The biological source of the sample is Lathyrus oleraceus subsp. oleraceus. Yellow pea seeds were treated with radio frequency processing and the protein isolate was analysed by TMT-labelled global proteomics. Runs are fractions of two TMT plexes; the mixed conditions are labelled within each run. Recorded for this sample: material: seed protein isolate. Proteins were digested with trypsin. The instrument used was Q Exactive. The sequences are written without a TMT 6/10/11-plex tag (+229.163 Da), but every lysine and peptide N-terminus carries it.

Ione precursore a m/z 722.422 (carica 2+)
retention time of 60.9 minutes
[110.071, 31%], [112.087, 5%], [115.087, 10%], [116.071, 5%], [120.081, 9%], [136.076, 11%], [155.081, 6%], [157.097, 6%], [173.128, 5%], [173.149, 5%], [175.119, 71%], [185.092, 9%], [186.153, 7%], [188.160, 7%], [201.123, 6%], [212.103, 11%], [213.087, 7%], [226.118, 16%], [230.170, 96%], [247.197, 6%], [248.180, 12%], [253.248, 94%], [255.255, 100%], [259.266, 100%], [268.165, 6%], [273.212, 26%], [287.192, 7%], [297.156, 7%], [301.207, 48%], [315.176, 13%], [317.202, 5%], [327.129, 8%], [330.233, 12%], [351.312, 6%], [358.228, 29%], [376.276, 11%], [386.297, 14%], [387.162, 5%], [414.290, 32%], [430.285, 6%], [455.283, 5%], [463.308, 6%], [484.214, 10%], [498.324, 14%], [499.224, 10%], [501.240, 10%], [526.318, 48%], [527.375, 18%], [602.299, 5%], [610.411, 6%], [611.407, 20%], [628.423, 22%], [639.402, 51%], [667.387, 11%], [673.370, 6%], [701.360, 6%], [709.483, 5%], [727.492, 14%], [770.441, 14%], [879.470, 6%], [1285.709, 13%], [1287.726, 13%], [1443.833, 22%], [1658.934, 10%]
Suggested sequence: no peptide assigned
Measured neutral mass: 1442.829 Da